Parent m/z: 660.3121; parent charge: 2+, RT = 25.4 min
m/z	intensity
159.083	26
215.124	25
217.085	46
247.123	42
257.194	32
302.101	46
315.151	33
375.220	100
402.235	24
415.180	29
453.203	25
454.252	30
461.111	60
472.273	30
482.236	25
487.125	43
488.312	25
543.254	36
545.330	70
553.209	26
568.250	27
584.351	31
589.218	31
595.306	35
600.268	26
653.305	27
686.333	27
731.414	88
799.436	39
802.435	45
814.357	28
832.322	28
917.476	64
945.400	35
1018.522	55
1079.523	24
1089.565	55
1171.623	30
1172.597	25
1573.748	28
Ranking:
* DDATDAWGIKVE (prob. 99%)
Modifications: none
Formula: C57H86N14O22
Theoretical neutral mass: 1318.6041 Da
Precursor mass error: +4.2 ppm
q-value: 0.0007
Source protein: Stomatin (STOM, P27105)
Residues: 179-190
Taxon: Homo sapiens
Observed mass: 1318.610 Da
Order not shown by the fragments: none
Peak labels:
159.083	26	none
215.124	25	none
217.085	46	int. TD
247.123	42	y2
257.194	32	none
302.101	46	b3
315.151	33	int. AWG
375.220	100	y3
402.235	24	none
415.180	29	none
453.203	25	none
454.252	30	none
461.111	60	none
472.273	30	none
482.236	25	none
487.125	43	none
488.312	25	y4
543.254	36	none
545.330	70	y5
553.209	26	none
568.250	27	none
584.351	31	none
589.218	31	b6
595.306	35	none
600.268	26	none
653.305	27	none
686.333	27	none
731.414	88	y6
799.436	39	none
802.435	45	y7
814.357	28	none
832.322	28	b8
917.476	64	y8
945.400	35	b9
1018.522	55	y9
1079.523	24	none
1089.565	55	y10
1171.623	30	none
1172.597	25	b11
1573.748	28	none

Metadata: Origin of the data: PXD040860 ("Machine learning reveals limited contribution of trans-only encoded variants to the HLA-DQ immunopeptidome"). The sample was taken from Homo sapiens. Sample details: run type: fraction series; strain: IHW09075; material: HLA-homozygous B lymphoblastoid cells; medium: RPMI with 15% fetal bovine serum and sodium pyruvate; extract: HLA-DQ-bound peptides (SPVL3 antibody affinity eluate); fraction: RP-HPLC fraction 21. Proteolytic digestion was not part of the sample preparation. The peptides were measured on TripleTOF 5600.